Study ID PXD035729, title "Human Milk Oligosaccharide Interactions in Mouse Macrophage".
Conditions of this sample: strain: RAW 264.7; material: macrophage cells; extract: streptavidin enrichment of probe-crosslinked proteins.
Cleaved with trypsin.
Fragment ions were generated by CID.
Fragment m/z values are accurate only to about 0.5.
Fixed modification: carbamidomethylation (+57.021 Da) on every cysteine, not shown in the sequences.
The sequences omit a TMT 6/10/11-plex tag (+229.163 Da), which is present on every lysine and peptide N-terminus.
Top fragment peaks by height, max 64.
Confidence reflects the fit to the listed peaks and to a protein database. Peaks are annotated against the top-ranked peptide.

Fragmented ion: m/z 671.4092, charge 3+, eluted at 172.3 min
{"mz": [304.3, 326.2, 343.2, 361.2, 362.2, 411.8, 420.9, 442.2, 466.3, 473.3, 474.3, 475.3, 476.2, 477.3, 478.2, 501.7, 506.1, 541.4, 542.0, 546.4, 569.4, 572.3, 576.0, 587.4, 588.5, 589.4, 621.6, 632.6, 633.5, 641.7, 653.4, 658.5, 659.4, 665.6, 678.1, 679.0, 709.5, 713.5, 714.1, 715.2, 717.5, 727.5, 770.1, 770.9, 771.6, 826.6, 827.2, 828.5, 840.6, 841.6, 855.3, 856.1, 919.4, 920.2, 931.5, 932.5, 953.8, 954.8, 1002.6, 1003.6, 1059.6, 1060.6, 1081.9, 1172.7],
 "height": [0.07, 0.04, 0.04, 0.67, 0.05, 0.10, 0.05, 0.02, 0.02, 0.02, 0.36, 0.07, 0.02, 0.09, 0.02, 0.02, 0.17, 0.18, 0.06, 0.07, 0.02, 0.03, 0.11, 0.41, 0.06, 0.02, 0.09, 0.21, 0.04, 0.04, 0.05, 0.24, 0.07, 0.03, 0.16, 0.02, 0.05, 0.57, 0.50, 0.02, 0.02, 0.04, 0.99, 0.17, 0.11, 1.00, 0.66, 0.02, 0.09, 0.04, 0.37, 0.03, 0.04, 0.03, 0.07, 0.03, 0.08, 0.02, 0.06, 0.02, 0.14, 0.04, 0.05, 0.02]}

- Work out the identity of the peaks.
  304.3 y2+ +ER | 361.2 y3+ +G | 474.3 y4+ +I | 587.4 y5+ +L | 658.5 y6+ +A | 771.6 y7+ +L | 931.5 y8+ +C | 1002.6 y9+ +A | 1059.6 y10+ +G | 1172.7 y11+ +L | 727.5 b5+ | 840.6 b6+ +L | 953.8 b7+ +L | 477.3 b7++ | 506.1 b8++ +G | 1081.9 b9+ +A | 541.4 b9++ | 621.6 b10++ +C | 678.1 b11++ +L | 713.5 b12++ +A | 770.1 b13++ +L | 826.6 b14++ +I | 855.3 b15++ +G | 709.5 b5-H2O+ | 362.2 y3+ iso1 | 475.3 y4+ iso1 | 588.5 y5+ iso1 | 659.4 y6+ iso1 | 841.6 b6+ iso1 | 932.5 y8+ iso1 | 954.8 b7+ iso1 | 1003.6 y9+ iso1 | 1060.6 y10+ iso1

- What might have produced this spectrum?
  LVALTLLGACLALIGER
Conf.: high
Alternatives: none in contention

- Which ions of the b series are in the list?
  b5, b6, b7, b8, b9, b10, b11, b12, b13, b14 and b15.